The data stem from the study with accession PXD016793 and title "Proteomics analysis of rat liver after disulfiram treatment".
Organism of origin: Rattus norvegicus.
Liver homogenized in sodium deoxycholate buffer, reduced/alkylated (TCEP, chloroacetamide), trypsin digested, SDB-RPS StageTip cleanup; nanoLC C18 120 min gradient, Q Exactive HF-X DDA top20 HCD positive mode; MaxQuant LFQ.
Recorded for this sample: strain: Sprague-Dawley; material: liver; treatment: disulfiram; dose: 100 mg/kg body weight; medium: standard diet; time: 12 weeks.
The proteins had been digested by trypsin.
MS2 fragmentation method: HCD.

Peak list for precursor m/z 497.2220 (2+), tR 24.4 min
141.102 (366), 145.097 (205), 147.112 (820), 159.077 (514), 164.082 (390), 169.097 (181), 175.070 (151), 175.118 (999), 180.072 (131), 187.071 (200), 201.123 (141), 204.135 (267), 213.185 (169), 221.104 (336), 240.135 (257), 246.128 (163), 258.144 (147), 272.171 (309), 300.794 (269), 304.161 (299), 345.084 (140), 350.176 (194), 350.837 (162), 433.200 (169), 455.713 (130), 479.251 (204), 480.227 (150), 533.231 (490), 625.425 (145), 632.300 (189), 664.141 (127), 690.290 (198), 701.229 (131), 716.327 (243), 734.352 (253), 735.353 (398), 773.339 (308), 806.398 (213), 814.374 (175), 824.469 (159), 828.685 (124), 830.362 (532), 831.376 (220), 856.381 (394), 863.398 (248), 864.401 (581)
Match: (+26)-HGGPADEER
ID confidence: leaning, 80%
Neutral mass: 992.429 Da
Explained peaks:
175.118	y1
304.161	y2
433.200	y3
716.327	y6
773.339	y7
830.362	y8
164.082	b1
221.104	b2
690.290	b7